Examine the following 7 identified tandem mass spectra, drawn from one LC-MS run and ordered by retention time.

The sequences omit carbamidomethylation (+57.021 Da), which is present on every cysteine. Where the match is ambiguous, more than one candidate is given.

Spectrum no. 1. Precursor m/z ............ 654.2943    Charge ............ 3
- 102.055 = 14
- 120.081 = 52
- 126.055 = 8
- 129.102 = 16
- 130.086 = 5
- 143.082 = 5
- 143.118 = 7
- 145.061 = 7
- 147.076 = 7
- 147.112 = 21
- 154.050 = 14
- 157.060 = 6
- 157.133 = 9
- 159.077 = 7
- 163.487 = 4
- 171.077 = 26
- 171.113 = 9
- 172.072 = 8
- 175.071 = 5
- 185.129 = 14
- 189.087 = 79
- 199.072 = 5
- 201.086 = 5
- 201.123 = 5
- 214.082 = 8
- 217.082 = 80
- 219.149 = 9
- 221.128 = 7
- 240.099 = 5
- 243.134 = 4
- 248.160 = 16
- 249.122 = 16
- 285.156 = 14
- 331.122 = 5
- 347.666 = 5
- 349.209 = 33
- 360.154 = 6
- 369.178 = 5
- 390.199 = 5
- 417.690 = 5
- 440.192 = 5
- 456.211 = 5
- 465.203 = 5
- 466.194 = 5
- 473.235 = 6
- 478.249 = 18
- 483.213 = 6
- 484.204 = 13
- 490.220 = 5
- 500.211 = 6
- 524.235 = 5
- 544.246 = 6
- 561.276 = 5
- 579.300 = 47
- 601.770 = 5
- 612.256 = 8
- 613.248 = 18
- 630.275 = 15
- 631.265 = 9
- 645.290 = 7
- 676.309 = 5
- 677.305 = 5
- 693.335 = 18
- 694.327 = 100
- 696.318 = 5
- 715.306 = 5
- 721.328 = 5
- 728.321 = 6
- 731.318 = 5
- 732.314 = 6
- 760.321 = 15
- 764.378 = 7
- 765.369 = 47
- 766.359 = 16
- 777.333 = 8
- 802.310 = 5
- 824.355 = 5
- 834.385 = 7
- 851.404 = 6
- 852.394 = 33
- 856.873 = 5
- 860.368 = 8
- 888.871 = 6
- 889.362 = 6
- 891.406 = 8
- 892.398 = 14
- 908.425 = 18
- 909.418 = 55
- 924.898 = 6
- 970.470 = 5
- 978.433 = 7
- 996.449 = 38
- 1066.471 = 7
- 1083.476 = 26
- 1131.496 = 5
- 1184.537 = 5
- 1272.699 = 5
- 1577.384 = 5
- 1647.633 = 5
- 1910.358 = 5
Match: SENGLEFTSSGSAN(+0.98)TETTK
Confidence: high
Chemical formula: C79H125N21O37
Precursor neutral mass: 1959.861 Da
Order not shown by the fragments: S1-E2, G4-E6
Peak identities: 102.06 = E immonium; 120.08 = F immonium; 129.10 = y1-H2O; 130.09 = y1-NH3; 143.12 = int GL-CO; 145.06 = int SG; 147.08 = int SS-CO; 147.11 = y1; 157.06 = int SS-H2O; 159.08 = int SA; 171.11 = int GL; 172.07 = int NG; 175.07 = int SS; 189.09 = a2; 199.07 = b2-H2O; 217.08 = b2; 221.13 = int FT-CO; 243.13 = int LE; 248.16 = y2; 249.12 = int FT; 285.16 = int NGL; 331.12 = b3; 347.67 = y6 2+; 349.21 = y3; 417.69 = y8-H2O 2+; 478.25 = y4; 483.21 = b5-H2O; 484.20 = b5-NH3; 490.22 = y10-NH3 2+; 579.30 = y5; 612.26 = b6-H2O; 613.25 = b6-NH3; 630.28 = b6; 676.31 = y6-H2O; 677.31 = y6-NH3; 694.33 = y6; 760.32 = b7-NH3; 765.37 = y7; 777.33 = b7; 834.39 = y8-H2O; 852.39 = y8; 860.37 = b8-H2O; 891.41 = y9-H2O; 892.40 = y9-NH3; 909.42 = y9; 978.43 = y10-H2O; 996.45 = y10; 1066.47 = y11-NH3; 1083.48 = y11; 1184.54 = y12

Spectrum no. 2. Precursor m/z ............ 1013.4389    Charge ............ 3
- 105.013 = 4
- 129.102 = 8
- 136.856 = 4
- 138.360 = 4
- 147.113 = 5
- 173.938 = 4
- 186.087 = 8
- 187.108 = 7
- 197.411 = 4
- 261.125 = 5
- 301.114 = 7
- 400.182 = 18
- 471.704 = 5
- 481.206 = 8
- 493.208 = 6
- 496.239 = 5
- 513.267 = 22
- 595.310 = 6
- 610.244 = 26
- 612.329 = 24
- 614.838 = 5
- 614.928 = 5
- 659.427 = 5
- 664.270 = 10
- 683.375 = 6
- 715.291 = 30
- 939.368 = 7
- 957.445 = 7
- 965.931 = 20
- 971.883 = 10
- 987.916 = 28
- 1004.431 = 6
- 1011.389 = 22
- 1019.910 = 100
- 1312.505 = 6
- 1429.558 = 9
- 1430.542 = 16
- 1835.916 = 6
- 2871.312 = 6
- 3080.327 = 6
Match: NADVLVAESTPPGNDEPYTEQM(+15.99)GNCGEK
Confidence: fairly high
Chemical formula: C124H192N34O51S2
Precursor neutral mass: 3037.295 Da
Order not shown by the fragments: N1-A2, E8-T10, P11-E16, P17-E20, Q21-M22, G23-N24, C25-E27
Peak identities: 129.10 = y1-H2O; 147.11 = y1; 186.09 = b2; 261.13 = int PY; 301.11 = b3; 400.18 = b4; 481.21 = int PPGND; 493.21 = y4; 496.24 = b5-NH3; 513.27 = b5; 595.31 = b6-NH3; 610.24 = int PPGNDE; 612.33 = b6; 664.27 = y6; 683.38 = b7; 715.29 = y12 2+; 939.37 = y8; 987.92 = y18-CH4SO 2+; 1011.39 = y18-NH3 2+; 1019.91 = y18 2+; 1429.56 = y12

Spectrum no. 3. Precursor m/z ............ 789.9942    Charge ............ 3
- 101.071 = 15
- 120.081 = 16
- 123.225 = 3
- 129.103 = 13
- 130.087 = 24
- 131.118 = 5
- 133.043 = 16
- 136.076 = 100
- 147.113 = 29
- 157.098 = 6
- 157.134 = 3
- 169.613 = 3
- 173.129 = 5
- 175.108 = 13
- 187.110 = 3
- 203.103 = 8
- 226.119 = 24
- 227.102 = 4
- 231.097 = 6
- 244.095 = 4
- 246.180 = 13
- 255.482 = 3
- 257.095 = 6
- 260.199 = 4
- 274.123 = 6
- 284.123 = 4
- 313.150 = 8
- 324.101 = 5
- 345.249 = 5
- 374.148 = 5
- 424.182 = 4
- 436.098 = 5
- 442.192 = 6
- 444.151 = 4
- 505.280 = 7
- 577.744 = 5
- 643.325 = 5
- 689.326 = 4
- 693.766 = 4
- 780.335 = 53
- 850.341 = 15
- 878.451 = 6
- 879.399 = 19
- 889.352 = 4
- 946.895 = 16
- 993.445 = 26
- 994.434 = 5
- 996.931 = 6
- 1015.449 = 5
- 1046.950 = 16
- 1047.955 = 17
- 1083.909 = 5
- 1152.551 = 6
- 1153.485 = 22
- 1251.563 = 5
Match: TTPQSEMGGYYCNVCDCVVK
Confidence: fairly high
Chemical formula: C97H150N26O35S4
Precursor neutral mass: 2366.961 Da
Order not shown by the fragments: P3-Y11, C15-D16
Peak identities: 101.07 = Q immonium; 129.10 = y1-H2O; 130.09 = y1-NH3; 133.04 = C(cam) immonium; 136.08 = Y immonium; 147.11 = y1; 173.13 = y3 2+; 175.11 = a2; 203.10 = b2; 226.12 = int PQ; 246.18 = y2; 313.15 = int PQS; 324.10 = int YC; 345.25 = y3; 374.15 = int CNV; 436.10 = int CDC; 442.19 = int PQSE; 505.28 = y4; 780.34 = y6; 879.40 = y7; 993.45 = y8; 1153.49 = y9

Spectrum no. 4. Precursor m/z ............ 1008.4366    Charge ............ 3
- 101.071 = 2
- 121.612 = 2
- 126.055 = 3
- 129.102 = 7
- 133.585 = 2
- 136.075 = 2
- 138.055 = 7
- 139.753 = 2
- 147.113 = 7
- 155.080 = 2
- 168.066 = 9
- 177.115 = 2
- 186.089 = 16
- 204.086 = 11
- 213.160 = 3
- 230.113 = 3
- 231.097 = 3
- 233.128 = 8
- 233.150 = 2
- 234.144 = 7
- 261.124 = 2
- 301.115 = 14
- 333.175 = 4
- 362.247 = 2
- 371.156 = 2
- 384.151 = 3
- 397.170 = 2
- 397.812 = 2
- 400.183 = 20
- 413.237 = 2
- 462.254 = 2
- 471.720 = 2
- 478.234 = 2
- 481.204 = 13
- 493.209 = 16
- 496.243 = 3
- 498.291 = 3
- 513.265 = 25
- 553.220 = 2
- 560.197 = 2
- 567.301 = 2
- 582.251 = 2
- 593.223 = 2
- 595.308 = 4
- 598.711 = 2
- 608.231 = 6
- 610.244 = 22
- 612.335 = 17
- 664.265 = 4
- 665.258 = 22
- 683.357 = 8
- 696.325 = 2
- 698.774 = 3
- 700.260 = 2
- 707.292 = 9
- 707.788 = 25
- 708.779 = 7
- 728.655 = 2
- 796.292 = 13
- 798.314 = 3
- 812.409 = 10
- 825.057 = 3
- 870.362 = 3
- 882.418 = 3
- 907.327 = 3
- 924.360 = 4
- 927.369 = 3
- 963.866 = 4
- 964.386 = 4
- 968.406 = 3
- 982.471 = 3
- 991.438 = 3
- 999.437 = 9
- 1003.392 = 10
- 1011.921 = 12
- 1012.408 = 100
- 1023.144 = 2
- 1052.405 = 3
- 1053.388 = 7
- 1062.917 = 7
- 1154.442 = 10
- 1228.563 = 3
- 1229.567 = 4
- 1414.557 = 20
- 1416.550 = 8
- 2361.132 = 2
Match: NADVLVAESTPPGNDEPYTEQMGN(+0.98)CGEK
Confidence: high
Chemical formula: C124H191N33O51S2
Precursor neutral mass: 3022.288 Da
Order not shown by the fragments: N1-A2, A7-E8, P12-E16, P17-Y18, G26-E27
Peak identities: 101.07 = Q immonium; 129.10 = y1-H2O; 136.08 = Y immonium; 147.11 = y1; 155.08 = int PG; 186.09 = b2; 213.16 = int VL; 231.10 = int TE; 233.13 = int PY-CO; 261.12 = int PY; 301.12 = b3; 333.18 = y3; 384.15 = int PGND; 400.18 = b4; 413.24 = int LVAE; 481.20 = int PPGND; 493.21 = y4; 496.24 = b5-NH3; 513.27 = b5; 595.31 = b6-NH3; 608.23 = y5; 610.24 = int PPGNDE; 612.34 = b6; 665.26 = y6; 698.77 = y12-H2O 2+; 707.79 = y12 2+; 796.29 = y7; 812.41 = b8; 882.42 = b9-NH3; 907.33 = y8-NH3; 924.36 = y8; 963.87 = y17 2+; 982.47 = b10-H2O; 1003.39 = y18-H2O 2+; 1012.41 = y18 2+; 1053.39 = y9; 1062.92 = y19 2+; 1154.44 = y10; 1414.56 = y12

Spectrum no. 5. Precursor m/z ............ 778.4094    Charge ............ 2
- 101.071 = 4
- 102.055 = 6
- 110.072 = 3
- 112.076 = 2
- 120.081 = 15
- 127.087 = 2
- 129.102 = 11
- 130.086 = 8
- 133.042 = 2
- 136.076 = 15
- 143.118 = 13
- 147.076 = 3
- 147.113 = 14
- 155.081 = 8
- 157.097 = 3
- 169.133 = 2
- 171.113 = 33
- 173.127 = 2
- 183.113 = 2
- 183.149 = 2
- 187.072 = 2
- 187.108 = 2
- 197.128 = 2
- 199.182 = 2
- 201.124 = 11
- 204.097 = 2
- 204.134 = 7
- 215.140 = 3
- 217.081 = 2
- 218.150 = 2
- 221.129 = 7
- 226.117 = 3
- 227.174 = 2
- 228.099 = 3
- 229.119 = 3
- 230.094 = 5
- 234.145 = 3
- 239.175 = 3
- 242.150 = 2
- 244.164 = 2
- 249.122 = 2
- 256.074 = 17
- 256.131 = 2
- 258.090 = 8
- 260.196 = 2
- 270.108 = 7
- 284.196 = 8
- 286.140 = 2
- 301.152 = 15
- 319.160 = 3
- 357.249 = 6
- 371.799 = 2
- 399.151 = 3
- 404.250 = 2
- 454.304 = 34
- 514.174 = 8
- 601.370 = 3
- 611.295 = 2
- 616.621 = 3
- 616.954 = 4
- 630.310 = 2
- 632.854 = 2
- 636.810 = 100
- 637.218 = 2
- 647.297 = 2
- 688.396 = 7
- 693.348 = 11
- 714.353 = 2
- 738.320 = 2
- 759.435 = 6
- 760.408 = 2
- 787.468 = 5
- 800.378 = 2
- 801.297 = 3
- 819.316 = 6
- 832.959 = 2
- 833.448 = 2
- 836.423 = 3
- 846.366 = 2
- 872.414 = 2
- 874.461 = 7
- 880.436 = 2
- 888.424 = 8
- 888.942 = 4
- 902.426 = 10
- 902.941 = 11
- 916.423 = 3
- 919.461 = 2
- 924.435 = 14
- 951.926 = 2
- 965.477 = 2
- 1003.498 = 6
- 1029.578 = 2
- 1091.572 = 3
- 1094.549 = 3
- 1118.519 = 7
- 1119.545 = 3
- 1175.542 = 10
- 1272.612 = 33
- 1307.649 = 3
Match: AVIPGDEDASFPPLK
Confidence: high
Chemical formula: C71H110N16O23
Precursor neutral mass: 1554.804 Da
Order not shown by the fragments: A1-V2
Peak identities: 102.06 = E immonium; 120.08 = F immonium; 127.09 = int PG-CO; 129.10 = y1-H2O; 130.09 = y1-NH3; 143.12 = a2; 147.11 = y1; 155.08 = int PG; 171.11 = b2; 187.07 = int DA; 260.20 = y2; 270.11 = int PGD; 284.20 = b3; 357.25 = y3; 399.15 = int PGDE; 454.30 = y4; 514.17 = int PGDED; 601.37 = y5; 636.81 = y12 2+; 688.40 = y6; 693.35 = y13 2+; 759.44 = y7; 874.46 = y8; 1003.50 = y9; 1118.52 = y10; 1175.54 = y11; 1272.61 = y12

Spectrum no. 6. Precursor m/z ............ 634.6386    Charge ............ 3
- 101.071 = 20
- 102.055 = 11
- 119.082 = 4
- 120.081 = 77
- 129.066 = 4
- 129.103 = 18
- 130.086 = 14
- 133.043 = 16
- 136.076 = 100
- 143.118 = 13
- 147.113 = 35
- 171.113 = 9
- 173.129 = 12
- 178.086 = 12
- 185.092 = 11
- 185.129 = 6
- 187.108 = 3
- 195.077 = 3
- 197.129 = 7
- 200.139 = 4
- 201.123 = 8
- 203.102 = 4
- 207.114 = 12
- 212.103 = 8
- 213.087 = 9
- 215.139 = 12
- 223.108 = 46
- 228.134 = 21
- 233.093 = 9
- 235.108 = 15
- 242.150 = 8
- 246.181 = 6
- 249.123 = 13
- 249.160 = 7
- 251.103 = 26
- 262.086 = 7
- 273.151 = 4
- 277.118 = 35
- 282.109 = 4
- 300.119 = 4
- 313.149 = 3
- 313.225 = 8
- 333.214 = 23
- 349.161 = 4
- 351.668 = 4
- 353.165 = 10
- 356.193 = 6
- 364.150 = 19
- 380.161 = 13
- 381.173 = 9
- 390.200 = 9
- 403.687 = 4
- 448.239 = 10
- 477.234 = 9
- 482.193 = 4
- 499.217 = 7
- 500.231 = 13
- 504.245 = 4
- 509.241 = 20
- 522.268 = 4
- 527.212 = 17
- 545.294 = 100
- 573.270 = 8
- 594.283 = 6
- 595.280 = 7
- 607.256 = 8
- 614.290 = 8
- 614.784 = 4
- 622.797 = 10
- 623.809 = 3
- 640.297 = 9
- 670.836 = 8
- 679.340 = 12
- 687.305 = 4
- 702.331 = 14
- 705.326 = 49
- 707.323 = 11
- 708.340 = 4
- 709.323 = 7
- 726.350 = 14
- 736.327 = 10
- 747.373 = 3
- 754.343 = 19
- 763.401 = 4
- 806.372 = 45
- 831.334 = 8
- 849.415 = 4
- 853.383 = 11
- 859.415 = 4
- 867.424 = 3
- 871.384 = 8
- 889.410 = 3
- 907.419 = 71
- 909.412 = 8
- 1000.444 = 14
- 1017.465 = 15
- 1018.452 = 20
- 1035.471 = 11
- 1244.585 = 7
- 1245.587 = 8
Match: YSFEIGGLQTTCPDSVK
Confidence: high
Chemical formula: C83H128N20O29S
Precursor neutral mass: 1900.894 Da
Order not shown by the fragments: Y1-S2, F3-E4
Peak identities: 101.07 = Q immonium; 102.06 = E immonium; 120.08 = F immonium; 129.10 = y1-H2O; 130.09 = y1-NH3; 133.04 = C(cam) immonium; 136.08 = Y immonium; 143.12 = int IG-CO; 147.11 = y1; 171.11 = int IG; 185.09 = int PD-CO; 187.11 = int SV; 203.10 = int TT; 207.11 = int SF-CO; 213.09 = int PD; 223.11 = a2; 228.13 = int IGG; 233.09 = b2-H2O; 235.11 = int SF; 242.15 = int LQ; 246.18 = y2; 249.12 = int FE-CO; 251.10 = b2; 262.09 = int TC; 273.15 = y5 2+; 277.12 = int FE; 282.11 = int PDS-H2O; 300.12 = int PDS; 333.21 = y3; 353.17 = y6 2+; 356.19 = int GGLQ; 364.15 = int SFE; 380.16 = b3-H2O; 390.20 = int FEI; 403.69 = y7 2+; 448.24 = y4; 477.23 = int SFEI; 499.22 = a4; 509.24 = y9-H2O 2+; 527.21 = b4; 545.29 = y5; 622.80 = y12-H2O 2+; 640.30 = b5; 679.34 = y13-H2O 2+; 687.31 = y6-H2O; 705.33 = y6; 726.35 = a7; 736.33 = b7-H2O; 754.34 = b7; 806.37 = y7; 849.42 = b8-H2O; 867.42 = b8; 889.41 = y8-H2O; 907.42 = y8; 1017.47 = y9-H2O; 1018.45 = y9-NH3; 1035.47 = y9; 1244.59 = y12-H2O; 1245.59 = y12-NH3

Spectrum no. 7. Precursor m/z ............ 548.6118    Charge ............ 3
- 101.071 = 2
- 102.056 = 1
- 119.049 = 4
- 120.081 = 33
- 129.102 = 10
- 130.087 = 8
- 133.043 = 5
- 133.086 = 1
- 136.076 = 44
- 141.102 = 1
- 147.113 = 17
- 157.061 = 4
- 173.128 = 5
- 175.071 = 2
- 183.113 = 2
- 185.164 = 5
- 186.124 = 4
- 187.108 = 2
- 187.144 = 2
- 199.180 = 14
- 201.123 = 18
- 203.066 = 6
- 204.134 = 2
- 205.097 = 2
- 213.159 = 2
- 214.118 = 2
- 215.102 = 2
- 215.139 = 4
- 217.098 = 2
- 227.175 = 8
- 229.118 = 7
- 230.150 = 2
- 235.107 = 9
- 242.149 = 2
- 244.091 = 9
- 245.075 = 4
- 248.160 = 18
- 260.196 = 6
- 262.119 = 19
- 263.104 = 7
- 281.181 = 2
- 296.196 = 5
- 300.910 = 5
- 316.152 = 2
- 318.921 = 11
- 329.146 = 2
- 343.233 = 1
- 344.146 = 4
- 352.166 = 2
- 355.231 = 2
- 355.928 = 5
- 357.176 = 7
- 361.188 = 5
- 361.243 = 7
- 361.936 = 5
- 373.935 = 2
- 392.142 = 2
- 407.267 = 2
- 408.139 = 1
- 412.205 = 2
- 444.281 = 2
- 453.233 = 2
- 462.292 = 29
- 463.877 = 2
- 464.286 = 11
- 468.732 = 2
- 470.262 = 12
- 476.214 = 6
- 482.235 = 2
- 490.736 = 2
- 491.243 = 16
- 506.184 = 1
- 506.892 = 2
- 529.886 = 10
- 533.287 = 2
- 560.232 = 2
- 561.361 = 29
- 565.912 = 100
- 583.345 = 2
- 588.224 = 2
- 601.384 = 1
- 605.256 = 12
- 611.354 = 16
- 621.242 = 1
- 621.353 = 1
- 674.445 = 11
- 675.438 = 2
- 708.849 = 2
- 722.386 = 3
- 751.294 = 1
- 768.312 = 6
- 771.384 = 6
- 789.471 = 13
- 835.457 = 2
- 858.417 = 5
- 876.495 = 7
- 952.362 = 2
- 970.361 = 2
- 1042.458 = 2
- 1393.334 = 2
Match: FNVDEYSDLVTLTK
Confidence: high
Chemical formula: C74H114N16O26
Precursor neutral mass: 1642.814 Da
Order not shown by the fragments: F1-N2
Peak identities: 102.06 = E immonium; 120.08 = F immonium; 129.10 = y1-H2O; 130.09 = y1-NH3; 136.08 = Y immonium; 147.11 = y1; 230.15 = y2-H2O; 248.16 = y2; 262.12 = b2; 281.18 = y5 2+; 316.15 = int SDL; 329.15 = int NVD; 343.23 = y3-H2O; 344.15 = int VDE; 361.19 = b3; 361.24 = y3; 408.14 = int DEY; 444.28 = y4-H2O; 462.29 = y4; 476.21 = b4; 561.36 = y5; 588.22 = b5-NH3; 605.26 = b5; 674.45 = y6; 751.29 = b6-NH3; 768.31 = b6; 789.47 = y7; 876.50 = y8; 952.36 = b8-H2O

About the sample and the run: The biological source of the sample is Homo sapiens. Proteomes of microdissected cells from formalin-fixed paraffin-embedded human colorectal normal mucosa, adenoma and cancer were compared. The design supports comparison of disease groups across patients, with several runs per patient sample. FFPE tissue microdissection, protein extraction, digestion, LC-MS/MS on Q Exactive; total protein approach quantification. Sample details: material: colorectal tissue, microdissected cells (FFPE); clinical group: normal mucosa. The sample was digested using trypsin. Fragmentation: HCD.